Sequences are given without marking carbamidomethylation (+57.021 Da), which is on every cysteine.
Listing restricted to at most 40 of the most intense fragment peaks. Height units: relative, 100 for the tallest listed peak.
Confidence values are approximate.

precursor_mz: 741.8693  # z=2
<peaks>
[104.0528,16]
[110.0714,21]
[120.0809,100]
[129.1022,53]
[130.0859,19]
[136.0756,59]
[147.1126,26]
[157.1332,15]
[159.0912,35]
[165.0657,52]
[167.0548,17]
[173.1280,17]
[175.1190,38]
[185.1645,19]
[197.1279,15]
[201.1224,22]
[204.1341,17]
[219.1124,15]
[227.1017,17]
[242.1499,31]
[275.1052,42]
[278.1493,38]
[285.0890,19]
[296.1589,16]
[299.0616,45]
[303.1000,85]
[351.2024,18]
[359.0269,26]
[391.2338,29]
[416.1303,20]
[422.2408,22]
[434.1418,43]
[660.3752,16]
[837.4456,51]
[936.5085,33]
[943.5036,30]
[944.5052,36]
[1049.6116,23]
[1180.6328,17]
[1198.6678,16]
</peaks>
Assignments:
147.1126 → y1
204.1341 → y2
351.2024 → y3
422.2408 → y4
837.4456 → y9
936.5085 → y10
1049.6116 → y11
1180.6328 → y12
303.1000 → b2
434.1418 → b3
129.1022 → y1-H2O
130.0859 → y1-NH3
285.0890 → b2-H2O
416.1303 → b3-H2O
275.1052 → a2
173.1280 → int VT-CO
201.1224 → int VT
219.1124 → int AF
242.1499 → int AVA
104.0528 → immonium M
120.0809 → immonium F
Top candidate: (+42.01)-EMMLVTSGAVAFGK
Posterior probability: 85%
Alternatives: none
Modifications: acetylation on the N-terminus
Backbone bonds with an ion: 8 of 13
Protein: Delta-1-pyrroline-5-carboxylate synthase (Aldh18a1, Q9Z110)
Protein positions: 111-124
Neutral mass: 1481.724 Da

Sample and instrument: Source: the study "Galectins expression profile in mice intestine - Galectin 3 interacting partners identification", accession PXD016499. The biological material was derived from Mus musculus. Conditions of this sample: strain: C57BL/6; material: jejunum enterocytes. Digestion was done with trypsin. MS2 fragmentation method: HCD.